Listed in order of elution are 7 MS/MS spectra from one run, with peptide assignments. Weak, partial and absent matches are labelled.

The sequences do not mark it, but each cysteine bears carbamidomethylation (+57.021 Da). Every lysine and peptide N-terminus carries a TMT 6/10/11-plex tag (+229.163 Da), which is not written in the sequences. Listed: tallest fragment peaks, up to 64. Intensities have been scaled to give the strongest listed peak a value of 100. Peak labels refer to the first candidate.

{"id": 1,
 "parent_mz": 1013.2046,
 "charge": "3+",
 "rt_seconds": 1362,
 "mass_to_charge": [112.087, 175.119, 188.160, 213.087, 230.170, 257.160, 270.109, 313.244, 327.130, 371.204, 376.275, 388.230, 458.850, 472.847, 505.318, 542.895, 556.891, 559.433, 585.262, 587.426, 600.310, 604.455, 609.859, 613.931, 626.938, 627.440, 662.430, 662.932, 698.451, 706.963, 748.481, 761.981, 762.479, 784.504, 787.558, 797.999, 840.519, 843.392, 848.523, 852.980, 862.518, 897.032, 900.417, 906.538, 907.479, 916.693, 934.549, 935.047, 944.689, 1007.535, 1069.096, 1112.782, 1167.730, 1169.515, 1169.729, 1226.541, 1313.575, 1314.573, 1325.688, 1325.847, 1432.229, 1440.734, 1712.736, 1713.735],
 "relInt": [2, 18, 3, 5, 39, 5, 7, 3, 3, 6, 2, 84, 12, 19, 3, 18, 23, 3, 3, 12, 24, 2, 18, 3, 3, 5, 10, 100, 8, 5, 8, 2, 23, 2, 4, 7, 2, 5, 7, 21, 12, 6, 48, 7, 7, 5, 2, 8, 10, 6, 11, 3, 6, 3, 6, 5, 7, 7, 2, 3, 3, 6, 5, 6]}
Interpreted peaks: 175.12 = y1, 388.23 = y4, 600.31 = y6, 843.39 = y9, 900.42 = y10, 1169.52 = y13, 585.26 = y13++, 1226.54 = y14, 1313.58 = y15, 1712.74 = y19, 587.43 = b1, 944.69 = b2, 472.85 = b2++, 1112.78 = b4, 556.89 = b4++, 662.93 = b6++, 698.45 = b7++, 762.48 = b8++, 798.00 = b9++, 862.52 = b10++, 934.55 = b12++, 1069.10 = b15++, 257.16 = y2-NH3, 371.20 = y4-NH3, 897.03 = b11-H2O++, 559.43 = a1, 916.69 = a2, 213.09 = int(PD), 270.11 = int(PGD), 327.13 = int(GPGD), 112.09 = imm R-NH3, 230.17 = tag ion, 935.05 = b12++ isotope, 1314.57 = y15 isotope, 1713.74 = y19 isotope
Top hit: KKPAPDAQAESGPGDGGGEPDGGVR via the M+1 peak, 0.99
Intensity explained: 75% | Stretches of unproven order: P3-A4, P5-D6, P13-D15, G17-E19, P20-D21, G22-V24

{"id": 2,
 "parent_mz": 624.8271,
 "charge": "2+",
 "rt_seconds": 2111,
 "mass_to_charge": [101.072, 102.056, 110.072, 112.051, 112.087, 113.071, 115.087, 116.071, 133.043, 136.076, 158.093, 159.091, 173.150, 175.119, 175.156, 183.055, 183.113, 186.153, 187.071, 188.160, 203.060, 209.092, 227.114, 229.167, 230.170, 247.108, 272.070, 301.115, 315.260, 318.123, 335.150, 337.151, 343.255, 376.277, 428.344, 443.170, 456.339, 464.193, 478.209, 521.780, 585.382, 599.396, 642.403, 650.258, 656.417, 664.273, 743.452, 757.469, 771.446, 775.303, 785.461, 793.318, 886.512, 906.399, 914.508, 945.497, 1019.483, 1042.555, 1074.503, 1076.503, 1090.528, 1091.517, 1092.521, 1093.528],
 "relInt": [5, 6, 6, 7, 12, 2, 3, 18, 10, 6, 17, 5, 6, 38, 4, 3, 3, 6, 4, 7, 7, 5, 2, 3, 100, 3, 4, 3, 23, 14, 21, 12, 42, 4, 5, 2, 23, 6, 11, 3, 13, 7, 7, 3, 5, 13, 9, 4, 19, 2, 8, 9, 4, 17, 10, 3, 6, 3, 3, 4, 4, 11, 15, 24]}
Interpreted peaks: 175.12 = y1, 335.15 = y2, 478.21 = y3, 664.27 = y5, 793.32 = y6, 906.40 = y7, 343.26 = b1, 456.34 = b2, 585.38 = b3, 642.40 = b4, 771.45 = b5, 914.51 = b6, 158.09 = y1-NH3, 318.12 = y2-NH3, 775.30 = y6-H2O, 315.26 = a1, 428.34 = a2, 743.45 = a5, 886.51 = a6, 187.07 = int(EG), 102.06 = imm E, 112.09 = imm R-NH3, 133.04 = imm C(cam), 230.17 = tag ion
Top hit: LLEGEE[Methyl]CR, 0.50; LLEGE[Methyl]ECR, 0.35

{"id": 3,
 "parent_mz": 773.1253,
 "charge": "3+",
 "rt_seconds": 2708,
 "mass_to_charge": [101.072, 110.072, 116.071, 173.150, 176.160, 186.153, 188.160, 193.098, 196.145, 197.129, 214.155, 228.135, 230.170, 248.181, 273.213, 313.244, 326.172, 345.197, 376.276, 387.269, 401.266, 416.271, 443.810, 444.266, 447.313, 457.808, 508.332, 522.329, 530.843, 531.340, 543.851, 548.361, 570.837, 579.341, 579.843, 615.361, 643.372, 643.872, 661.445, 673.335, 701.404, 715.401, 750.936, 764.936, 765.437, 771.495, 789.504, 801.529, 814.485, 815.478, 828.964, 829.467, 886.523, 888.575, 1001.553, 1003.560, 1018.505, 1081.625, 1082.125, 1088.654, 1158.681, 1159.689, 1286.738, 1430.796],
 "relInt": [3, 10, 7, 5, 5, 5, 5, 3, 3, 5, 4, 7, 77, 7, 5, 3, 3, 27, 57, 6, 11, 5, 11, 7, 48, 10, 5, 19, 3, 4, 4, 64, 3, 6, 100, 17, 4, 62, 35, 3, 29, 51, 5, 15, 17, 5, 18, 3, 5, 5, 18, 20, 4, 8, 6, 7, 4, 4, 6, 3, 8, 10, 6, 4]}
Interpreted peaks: 376.28 = y1, 447.31 = y2, 548.36 = y3, 661.45 = y4, 789.50 = y5, 888.58 = y6, 1088.65 = y8, 1159.69 = y9, 345.20 = b1, 444.27 = b2, 801.53 = b3, 401.27 = b3++, 457.81 = b4++, 522.33 = b5++, 1158.68 = b6, 579.84 = b6++, 615.36 = b7++, 1286.74 = b8, 643.87 = b8++, 715.40 = b9++, 764.94 = b10++, 828.96 = b11++, 531.34 = y3-NH3, 771.50 = y5-H2O, 570.84 = b6-H2O++, 416.27 = a2, 228.14 = int(VQ), 101.07 = imm Q, 230.17 = tag ion, 765.44 = b10++ isotope, 829.47 = b11++ isotope
Top hit: DVKLEDAGE[Methyl]VQLTAK, 0.90
Intensity explained: 79% | Stretches of unproven order: none

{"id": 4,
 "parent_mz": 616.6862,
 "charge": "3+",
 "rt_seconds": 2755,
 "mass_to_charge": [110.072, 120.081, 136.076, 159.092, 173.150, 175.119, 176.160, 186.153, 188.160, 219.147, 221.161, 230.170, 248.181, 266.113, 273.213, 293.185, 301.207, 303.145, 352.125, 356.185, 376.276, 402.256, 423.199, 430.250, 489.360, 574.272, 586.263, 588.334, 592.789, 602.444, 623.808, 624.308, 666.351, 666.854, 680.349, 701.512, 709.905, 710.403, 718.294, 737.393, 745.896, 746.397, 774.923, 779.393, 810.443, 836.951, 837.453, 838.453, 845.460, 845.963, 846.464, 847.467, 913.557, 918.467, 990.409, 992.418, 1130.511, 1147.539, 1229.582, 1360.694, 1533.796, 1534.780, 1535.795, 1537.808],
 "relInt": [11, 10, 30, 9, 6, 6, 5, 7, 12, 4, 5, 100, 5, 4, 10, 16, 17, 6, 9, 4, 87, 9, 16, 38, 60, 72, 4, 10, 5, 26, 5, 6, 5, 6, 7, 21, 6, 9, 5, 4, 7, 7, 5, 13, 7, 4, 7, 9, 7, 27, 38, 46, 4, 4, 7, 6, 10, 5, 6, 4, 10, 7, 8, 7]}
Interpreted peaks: 376.28 = y1, 489.36 = y2, 602.44 = y3, 701.51 = y4, 913.56 = y6, 709.91 = y9++, 301.21 = b1, 430.25 = b2, 779.39 = b4, 1147.54 = b7, 574.27 = b7++, 623.81 = b8++, 680.35 = b9++, 918.47 = b5-NH3, 1130.51 = b7-NH3, 1229.58 = b8-NH3, 273.21 = a1, 402.26 = a2, 588.33 = a3, 136.08 = imm Y, 159.09 = imm W, 230.17 = tag ion, 624.31 = b8++ isotope, 710.40 = y9++ isotope
Top hit: AEWYRD[Dehydrated]DVLLK, 0.45; AEWYRDD[Dehydrated]VLLK, 0.45

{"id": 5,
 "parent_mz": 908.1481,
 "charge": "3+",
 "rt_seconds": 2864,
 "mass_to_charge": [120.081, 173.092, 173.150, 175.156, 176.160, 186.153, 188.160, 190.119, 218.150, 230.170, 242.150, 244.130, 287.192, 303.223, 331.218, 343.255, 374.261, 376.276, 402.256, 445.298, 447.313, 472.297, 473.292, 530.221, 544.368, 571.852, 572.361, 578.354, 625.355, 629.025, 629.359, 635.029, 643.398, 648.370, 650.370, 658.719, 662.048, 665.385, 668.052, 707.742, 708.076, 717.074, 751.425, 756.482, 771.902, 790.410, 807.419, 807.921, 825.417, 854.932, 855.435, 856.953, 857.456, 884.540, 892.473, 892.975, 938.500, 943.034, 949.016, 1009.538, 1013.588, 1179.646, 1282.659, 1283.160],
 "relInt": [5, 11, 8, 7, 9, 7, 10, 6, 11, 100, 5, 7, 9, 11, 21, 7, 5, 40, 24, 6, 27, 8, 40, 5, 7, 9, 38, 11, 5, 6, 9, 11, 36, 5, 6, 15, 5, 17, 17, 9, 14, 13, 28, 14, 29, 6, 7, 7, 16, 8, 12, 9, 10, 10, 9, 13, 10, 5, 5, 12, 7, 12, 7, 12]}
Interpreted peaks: 376.28 = y1, 447.31 = y2, 578.35 = y3, 665.39 = y4, 825.42 = y5, 938.50 = y6, 1009.54 = y7, 1179.65 = y9, 790.41 = y12++, 854.93 = y13++, 331.22 = b1, 402.26 = b2, 473.29 = b3, 572.36 = b4, 643.40 = b5, 756.48 = b6, 884.54 = b7, 1013.59 = b8, 771.90 = b12++, 807.42 = b13++, 856.95 = b14++, 892.47 = b15++, 949.02 = b16++, 303.22 = a1, 374.26 = a2, 445.30 = a3, 544.37 = a4, 242.15 = int(LQ), 530.22 = int(ERED), 230.17 = tag ion, 807.92 = b13++ isotope, 855.44 = y13++ isotope, 857.46 = b14++ isotope, 892.98 = b15++ isotope
Top hit: TAAVALQEEREDAVALCSMAK via the M+1 peak, 0.99
Intensity explained: 68% | Stretches of unproven order: R10-D12

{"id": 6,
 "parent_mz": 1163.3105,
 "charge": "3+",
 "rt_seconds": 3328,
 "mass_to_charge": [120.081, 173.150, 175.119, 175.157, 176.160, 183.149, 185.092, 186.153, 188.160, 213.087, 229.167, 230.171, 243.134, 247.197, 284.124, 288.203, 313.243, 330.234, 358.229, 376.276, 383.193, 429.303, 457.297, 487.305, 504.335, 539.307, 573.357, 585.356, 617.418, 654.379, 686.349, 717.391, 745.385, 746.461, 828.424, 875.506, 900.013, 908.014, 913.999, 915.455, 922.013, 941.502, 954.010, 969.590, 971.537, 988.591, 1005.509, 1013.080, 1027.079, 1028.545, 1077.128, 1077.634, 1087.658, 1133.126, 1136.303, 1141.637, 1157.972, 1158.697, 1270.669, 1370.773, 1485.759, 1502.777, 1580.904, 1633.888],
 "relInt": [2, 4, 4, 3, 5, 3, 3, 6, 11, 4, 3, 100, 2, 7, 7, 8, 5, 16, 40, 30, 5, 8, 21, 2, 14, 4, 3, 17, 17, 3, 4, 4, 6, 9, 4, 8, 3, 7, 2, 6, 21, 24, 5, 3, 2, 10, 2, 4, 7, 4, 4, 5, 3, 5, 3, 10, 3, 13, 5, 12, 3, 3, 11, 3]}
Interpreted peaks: 376.28 = y1, 504.34 = y2, 617.42 = y3, 746.46 = y4, 875.51 = y5, 988.59 = y6, 1087.66 = y7, 1158.70 = y8, 1370.77 = y10, 1580.90 = y12, 969.59 = y13++, 1077.13 = y15++, 358.23 = b1, 457.30 = b2, 585.36 = b3, 745.39 = b4, 954.01 = b12++, 487.31 = y2-NH3, 828.42 = b5-CH4SO, 915.46 = b6-CH4SO, 1028.55 = b7-CH4SO, 1270.67 = b9-CH4SO, 1485.76 = b11-CH4SO, 330.23 = a1, 429.30 = a2, 717.39 = a4, 185.09 = int(PD-CO), 213.09 = int(PD), 243.13 = int(LE), 284.12 = int(PDA), 383.19 = int(PDAV), 573.36 = int(SQK), 230.17 = tag ion, 1077.63 = y15++ isotope
Top hit: QVQCM[Oxidation]SLLESQKPLPDAVLEELQK via the M+1 peak, 0.99
Intensity explained: 70% | Stretches of unproven order: M5-E9, S10-Q11, P13-L14, P15-D16

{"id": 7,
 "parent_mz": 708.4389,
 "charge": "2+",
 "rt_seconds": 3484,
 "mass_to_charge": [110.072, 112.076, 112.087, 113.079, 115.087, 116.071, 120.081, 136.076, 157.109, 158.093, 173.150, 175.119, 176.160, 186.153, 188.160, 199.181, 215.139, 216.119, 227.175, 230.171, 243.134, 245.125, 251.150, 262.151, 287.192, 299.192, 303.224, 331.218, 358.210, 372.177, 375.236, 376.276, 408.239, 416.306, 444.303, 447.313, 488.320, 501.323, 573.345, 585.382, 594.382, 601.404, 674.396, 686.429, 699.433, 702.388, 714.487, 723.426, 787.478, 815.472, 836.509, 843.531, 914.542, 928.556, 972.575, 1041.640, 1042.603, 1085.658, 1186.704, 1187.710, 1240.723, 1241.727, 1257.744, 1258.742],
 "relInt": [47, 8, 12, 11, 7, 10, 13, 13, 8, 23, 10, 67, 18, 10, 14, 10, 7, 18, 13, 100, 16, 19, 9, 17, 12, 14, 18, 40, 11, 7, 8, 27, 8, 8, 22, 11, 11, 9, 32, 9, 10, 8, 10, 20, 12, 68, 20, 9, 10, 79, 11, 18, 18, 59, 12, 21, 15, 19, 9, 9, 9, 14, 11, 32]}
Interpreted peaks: 175.12 = y1, 262.15 = y2, 375.24 = y3, 488.32 = y4, 601.40 = y5, 714.49 = y6, 843.53 = y7, 972.58 = y8, 1085.66 = y9, 331.22 = b1, 444.30 = b2, 573.35 = b3, 702.39 = b4, 815.47 = b5, 928.56 = b6, 1041.64 = b7, 157.11 = y1-H2O, 158.09 = y1-NH3, 245.13 = y2-NH3, 358.21 = y3-NH3, 303.22 = a1, 416.31 = a2, 674.40 = a4, 787.48 = a5, 699.43 = parent-H2O++, 199.18 = int(LI-CO), 215.14 = int(LE-CO), 227.18 = int(LI), 243.13 = int(LE), 372.18 = int(LEE), 112.09 = imm R-NH3, 230.17 = tag ion
Top hit: TLEELILLSR, 0.99
Intensity explained: 64% | Specificity: one end was not made by the enzyme | Stretches of unproven order: none

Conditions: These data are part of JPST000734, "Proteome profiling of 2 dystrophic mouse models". Sampled organism(s): Mus musculus. The digesting enzyme was trypsin. Acquired on Q Exactive with HCD.